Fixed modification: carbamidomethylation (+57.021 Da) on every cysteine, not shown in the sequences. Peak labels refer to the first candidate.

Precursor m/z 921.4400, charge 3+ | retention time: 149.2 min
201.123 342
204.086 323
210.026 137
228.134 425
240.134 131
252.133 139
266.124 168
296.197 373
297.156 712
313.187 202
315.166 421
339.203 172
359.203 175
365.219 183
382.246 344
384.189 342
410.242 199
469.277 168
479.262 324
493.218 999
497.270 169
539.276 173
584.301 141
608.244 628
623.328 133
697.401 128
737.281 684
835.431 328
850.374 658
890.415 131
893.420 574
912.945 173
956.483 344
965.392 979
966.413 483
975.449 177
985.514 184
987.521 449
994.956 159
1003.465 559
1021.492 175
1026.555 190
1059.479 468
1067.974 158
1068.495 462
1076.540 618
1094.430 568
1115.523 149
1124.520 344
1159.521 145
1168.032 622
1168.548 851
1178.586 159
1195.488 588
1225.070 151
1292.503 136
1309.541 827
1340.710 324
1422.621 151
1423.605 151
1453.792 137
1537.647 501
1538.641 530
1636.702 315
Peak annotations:
y4	493.22
y5	608.24
y6	737.28
y7	850.37
y8	965.39
y9	1094.43
y10	1195.49
y11	1309.54
y12	1422.62
y13	1537.65
y14	1636.70
y18(2+)	1003.47
y19(2+)	1067.97
y20(2+)	1124.52
y21(2+)	1168.03
b3	228.13
b4	315.17
b14	1340.71
b15	1453.79
y11-NH3	1292.50
y18-NH3(2+)	994.96
y19-NH3(2+)	1059.48
y20-H2O(2+)	1115.52
y21-NH3(2+)	1159.52
b4-H2O	297.16
b5-H2O	410.24
b6-H2O	497.27
int. LS	201.12
int. PSK	313.19
y13 13C	1538.64
Leading candidate: GGLSLSIEGPSKVDINTEDLEDGTCR (confidence 99%)
PTMs: only the fixed ones
Calculated mass: 2761.3076 Da
Error: -3.4 ppm
Bond coverage: 17 of 25
Source protein: Filamin-A (FLNA, P21333)
Taxon: Homo sapiens
Precursor neutral mass: 2761.298 Da
Order not fixed by the main ion series: G1-L3, G9-K12, G23-R26

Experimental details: Source organism: Homo sapiens. Experimental condition: material: saphenous vein tissue; clinical group: varicose vein; extract: 4 M guanidine hydrochloride extract. Precursors were fragmented using HCD.